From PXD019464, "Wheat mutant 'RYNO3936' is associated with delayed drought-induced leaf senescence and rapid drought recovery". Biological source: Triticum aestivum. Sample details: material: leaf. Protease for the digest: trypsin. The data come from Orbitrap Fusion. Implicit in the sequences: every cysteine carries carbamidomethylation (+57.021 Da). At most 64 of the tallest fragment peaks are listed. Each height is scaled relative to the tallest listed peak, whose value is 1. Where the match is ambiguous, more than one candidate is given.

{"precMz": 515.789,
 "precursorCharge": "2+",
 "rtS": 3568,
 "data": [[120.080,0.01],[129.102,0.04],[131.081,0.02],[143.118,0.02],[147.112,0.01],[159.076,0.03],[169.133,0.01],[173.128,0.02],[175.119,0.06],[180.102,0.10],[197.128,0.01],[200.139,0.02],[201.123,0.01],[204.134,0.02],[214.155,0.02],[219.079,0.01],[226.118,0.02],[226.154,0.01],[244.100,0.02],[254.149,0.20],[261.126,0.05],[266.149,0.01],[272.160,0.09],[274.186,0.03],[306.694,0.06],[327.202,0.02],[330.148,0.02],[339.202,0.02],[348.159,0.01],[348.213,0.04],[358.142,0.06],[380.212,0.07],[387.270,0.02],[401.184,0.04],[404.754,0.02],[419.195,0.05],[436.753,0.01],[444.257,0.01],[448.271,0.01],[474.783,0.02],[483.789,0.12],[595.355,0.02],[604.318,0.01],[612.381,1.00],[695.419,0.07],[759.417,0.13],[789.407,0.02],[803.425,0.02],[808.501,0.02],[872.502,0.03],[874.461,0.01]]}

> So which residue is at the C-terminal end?
R, arginine.

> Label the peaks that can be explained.
175.119 [y1 +R]; 274.186 [y2 +V]; 387.270 [y3 +I]; 612.381 [y5 +PQ]; 306.694 [y5(2+)]; 759.417 [y6 +M[Oxidation]]; 380.212 [y6(2+)]; 872.502 [y7 +L]; 436.753 [y7(2+)]; 159.076 [b2 +AS]; 272.160 [b3 +L]; 419.195 [b4 +M[Oxidation]]; 595.355 [y5-NH3]; 695.419 [y6-CH4SO]; 348.213 [y6-CH4SO(2+)]; 808.501 [y7-CH4SO]; 404.754 [y7-CH4SO(2+)]; 254.149 [b3-H2O]; 401.184 [b4-H2O]; 131.081 [a2]; 483.789 [parent-CH4SO(2+)]; 173.128 [int SL-CO]; 201.123 [int SL]; 226.118 [int PQ]; 261.126 [int LM[Oxidation]]; 330.148 [int SLM[Oxidation]-H2O]; 339.202 [int PQI]; 348.159 [int SLM[Oxidation]]

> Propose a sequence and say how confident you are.
* ASLM[Oxidation]PQIVR | 99%

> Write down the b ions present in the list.
b2, b3 and b4.

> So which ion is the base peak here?
That peak, m/z 612.381, is y5: the last 5 residues (PQIVR), charge 1+.